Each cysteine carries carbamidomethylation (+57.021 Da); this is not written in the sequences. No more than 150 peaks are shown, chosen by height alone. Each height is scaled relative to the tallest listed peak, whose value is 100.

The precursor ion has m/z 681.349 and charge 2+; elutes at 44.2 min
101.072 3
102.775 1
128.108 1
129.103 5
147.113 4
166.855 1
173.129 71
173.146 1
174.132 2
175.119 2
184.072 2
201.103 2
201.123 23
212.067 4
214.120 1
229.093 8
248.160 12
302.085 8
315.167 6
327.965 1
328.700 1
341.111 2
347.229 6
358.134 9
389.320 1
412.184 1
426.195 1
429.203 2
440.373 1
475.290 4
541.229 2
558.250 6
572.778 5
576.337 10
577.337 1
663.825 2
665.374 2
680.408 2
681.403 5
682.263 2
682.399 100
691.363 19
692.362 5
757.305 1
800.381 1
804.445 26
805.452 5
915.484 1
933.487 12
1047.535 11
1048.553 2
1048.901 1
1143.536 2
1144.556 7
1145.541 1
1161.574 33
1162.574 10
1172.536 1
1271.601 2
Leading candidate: TVNNELDTQVTK
Posterior probability: 0.99
Competing matches: none found
Modifications: none; Calculated monoisotopic mass: 1360.6834 Da; Intensity explained: 66%; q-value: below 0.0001; Observed mass: 1360.683 Da; Order not shown by the fragments: T1-V2
Marked peaks: 101.072 imm Q, 129.103 y1-H2O, 147.113 y1, 173.129 a2, 174.132 a2 isotope, 201.123 b2, 214.120 VN internal, 229.093 NN internal, 248.160 y2, 315.167 b3, 347.229 y3, 358.134 NNE internal, 412.184 b4-NH3, 429.203 b4, 475.290 y4, 541.229 b5-NH3, 558.250 b5, 572.778 y10-NH3++, 576.337 y5, 577.337 y5 isotope, 691.363 y6, 692.362 y6 isotope, 804.445 y7, 805.452 y7 isotope, 915.484 y8-H2O, 933.487 y8, 1047.535 y9, 1144.556 y10-NH3, 1161.574 y10, 1162.574 y10 isotope

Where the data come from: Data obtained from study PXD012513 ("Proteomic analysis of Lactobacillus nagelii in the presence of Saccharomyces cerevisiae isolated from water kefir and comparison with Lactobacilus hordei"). Sample conditions: organism: Liquorilactobacillus hordei; strain: TMW 1.1822; material: whole culture cells; treatment: none (single culture); time: 10 hour; medium: water kefir medium. Protein cleavage by trypsin. How were the spectra acquired? On Q Exactive HF, using HCD.